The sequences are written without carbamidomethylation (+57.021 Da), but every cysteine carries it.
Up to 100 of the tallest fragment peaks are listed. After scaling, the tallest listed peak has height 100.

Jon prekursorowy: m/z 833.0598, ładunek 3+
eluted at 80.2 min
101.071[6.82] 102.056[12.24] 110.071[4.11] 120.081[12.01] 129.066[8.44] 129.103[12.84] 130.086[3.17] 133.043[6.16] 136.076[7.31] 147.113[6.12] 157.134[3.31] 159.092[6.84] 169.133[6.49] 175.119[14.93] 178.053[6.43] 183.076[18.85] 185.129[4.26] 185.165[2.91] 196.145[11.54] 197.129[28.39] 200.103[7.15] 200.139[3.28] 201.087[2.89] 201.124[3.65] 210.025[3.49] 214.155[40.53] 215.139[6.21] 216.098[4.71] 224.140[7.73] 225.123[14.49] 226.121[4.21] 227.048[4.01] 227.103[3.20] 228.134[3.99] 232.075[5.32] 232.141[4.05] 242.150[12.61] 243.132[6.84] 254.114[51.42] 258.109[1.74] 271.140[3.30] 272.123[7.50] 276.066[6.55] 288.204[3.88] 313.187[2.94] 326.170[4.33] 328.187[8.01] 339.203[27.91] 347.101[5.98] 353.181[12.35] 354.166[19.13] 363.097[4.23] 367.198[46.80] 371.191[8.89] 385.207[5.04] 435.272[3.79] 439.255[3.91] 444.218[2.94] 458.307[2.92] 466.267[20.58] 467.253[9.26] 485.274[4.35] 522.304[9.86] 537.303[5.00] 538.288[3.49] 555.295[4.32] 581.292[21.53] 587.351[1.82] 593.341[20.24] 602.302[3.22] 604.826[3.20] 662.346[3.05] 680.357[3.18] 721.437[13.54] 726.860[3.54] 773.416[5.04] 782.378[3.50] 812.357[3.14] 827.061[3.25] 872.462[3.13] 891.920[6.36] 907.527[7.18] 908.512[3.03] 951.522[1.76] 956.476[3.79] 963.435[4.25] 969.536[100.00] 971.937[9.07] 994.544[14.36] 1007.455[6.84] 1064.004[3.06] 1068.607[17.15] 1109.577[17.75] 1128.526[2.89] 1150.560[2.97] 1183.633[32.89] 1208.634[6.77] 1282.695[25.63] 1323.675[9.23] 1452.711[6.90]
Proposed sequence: QIELACDSQEDVDSWKASFLR 0.99
Theoretical neutral mass: 2496.1591 Da
Mass error: -0.6 ppm
Matched intensity: 39%
Bonds covered: 17 of 20
Protein match: Dynamin-2 (DNM2, P50570)
Residues: 602-622
Identified fragments:
* 175.119 = y(1)+
* 288.204 = y(2)+
* 435.272 = y(3)+
* 522.304 = y(4)+
* 593.341 = y(5)+
* 721.437 = y(6)+
* 907.527 = y(7)+
* 994.544 = y(8)+
* 1109.577 = y(9)+
* 555.295 = y(9)++
* 1208.634 = y(10)+
* 604.826 = y(10)++
* 1323.675 = y(11)+
* 662.346 = y(11)++
* 1452.711 = y(12)+
* 726.860 = y(12)++
* 891.920 = y(15)++
* 971.937 = y(16)++
* 1007.455 = y(17)++
* 1064.004 = y(18)++
* 1128.526 = y(19)++
* 242.150 = b(2)+
* 371.191 = b(3)+
* 782.378 = y(13)-NH3++
* 224.140 = b(2)-H2O+
* 225.123 = b(2)-NH3+
* 353.181 = b(3)-H2O+
* 354.166 = b(3)-NH3+
* 466.267 = b(4)-H2O+
* 467.253 = b(4)-NH3+
* 537.303 = b(5)-H2O+
* 538.288 = b(5)-NH3+
* 812.357 = b(7)-H2O+
* 101.071 = a(1)+
* 214.155 = a(2)+
* 827.061 = parent-H2O+++
* 347.101 = int ACD
* 363.097 = int CDS
* 102.056 = Imm-E
* 120.081 = Imm-F
* 133.043 = Imm-C(cam)
* 159.092 = Imm-W

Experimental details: The sample analysed here came from Homo sapiens. Experimental condition: material: colon tissue; method: LC-MS/MS, Q Exactive HF. enzyme=trypsin. Peptide fragmentation: HCD.